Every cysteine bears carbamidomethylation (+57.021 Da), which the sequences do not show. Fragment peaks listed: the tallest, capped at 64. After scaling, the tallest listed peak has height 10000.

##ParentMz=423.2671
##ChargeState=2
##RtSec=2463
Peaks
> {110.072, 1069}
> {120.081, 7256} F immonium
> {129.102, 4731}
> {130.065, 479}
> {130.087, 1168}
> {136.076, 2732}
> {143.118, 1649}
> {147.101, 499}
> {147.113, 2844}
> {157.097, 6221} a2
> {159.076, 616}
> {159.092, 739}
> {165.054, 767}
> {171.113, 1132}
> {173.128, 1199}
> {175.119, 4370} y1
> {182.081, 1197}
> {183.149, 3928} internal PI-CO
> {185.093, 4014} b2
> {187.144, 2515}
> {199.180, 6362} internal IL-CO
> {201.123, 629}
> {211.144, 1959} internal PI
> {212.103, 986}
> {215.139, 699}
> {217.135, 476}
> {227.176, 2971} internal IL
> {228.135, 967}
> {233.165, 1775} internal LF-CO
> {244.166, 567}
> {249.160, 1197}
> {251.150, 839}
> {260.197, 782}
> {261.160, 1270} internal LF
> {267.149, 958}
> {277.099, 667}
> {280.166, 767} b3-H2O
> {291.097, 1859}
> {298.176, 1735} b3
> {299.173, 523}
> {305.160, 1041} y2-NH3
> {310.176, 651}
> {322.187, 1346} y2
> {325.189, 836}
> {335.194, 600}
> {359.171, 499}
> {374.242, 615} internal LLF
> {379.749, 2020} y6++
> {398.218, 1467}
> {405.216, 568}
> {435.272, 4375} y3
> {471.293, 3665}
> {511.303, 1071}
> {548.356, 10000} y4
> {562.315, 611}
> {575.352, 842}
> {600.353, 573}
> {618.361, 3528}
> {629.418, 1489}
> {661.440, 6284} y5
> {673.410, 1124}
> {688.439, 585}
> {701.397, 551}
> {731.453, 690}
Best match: SPILLFR
How sure: confident
Chemical formula: C41H68N10O9
Theoretical neutral mass: 844.5171 Da
Precursor mass error: +3.0 ppm
Bonds covered: 6 of 6
Precursor neutral mass: 844.520 Da

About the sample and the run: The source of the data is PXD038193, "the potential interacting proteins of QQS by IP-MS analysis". Origin (species): Arabidopsis thaliana. Recorded for this sample: material: anthers; time: flower stage 12-15; genotype: wild type; extract: anti-FLAG immunoprecipitation. Digestion enzyme: trypsin. Measured on LTQ (HCD).